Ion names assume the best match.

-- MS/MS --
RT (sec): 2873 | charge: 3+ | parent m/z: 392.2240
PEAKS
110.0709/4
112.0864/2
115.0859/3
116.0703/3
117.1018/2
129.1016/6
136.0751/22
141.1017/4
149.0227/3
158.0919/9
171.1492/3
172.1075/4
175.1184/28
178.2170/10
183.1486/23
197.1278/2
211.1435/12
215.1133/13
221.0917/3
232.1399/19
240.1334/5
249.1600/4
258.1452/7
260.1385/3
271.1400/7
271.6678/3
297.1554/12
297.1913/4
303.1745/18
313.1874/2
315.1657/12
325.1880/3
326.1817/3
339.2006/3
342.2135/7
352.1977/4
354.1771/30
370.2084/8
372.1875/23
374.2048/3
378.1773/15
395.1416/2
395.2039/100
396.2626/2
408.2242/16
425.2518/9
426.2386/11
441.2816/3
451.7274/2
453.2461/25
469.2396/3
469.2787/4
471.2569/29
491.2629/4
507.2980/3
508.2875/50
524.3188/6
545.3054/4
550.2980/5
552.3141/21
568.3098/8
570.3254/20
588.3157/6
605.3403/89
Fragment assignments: 175.1184 (y1+ +R); 232.1399 (y2+ +G); 395.2039 (y3+ +Y); 508.2875 (y4+ +L); 605.3403 (y5+ +P); 303.1745 (y5++); 372.1875 (b2+ +EK(+114.04)); 471.2569 (b3+ +V); 570.3254 (b4+ +V); 158.0919 (y1-NH3+); 215.1133 (y2-NH3+); 378.1773 (y3-NH3+); 491.2629 (y4-NH3+); 588.3157 (y5-NH3+); 354.1771 (b2-H2O+); 453.2461 (b3-H2O+); 552.3141 (b4-H2O+); 325.1880 (b5-H2O++); 183.1486 (int(PL-CO)); 197.1278 (int(VP)); 211.1435 (int(PL)); 221.0917 (int(YG)); 342.2135 (int(K(+114.04)V)); 374.2048 (int(PLY)); 441.2816 (int(K(+114.04)VV)); 112.0864 (imm(R-NH3)); 136.0751 (imm(Y))
Best hit: EK(+114.04)VVPLYGR - secure, 99%
Modified residues: a diglycine remnant of ubiquitin on K2
Chemical formula: C53H87N15O15
Calculated mass: 1173.6506 Da
Source protein: E3 ubiquitin-protein ligase RNF5 (RNF5, Q99942)
Location: 74-82
Taxon: Homo sapiens
Order not shown by the fragments: E1-K2

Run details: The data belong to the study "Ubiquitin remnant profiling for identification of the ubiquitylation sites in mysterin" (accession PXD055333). The sample was prepared from Homo sapiens. The digesting enzyme was trypsin. Setup: Orbitrap Fusion Lumos, HCD.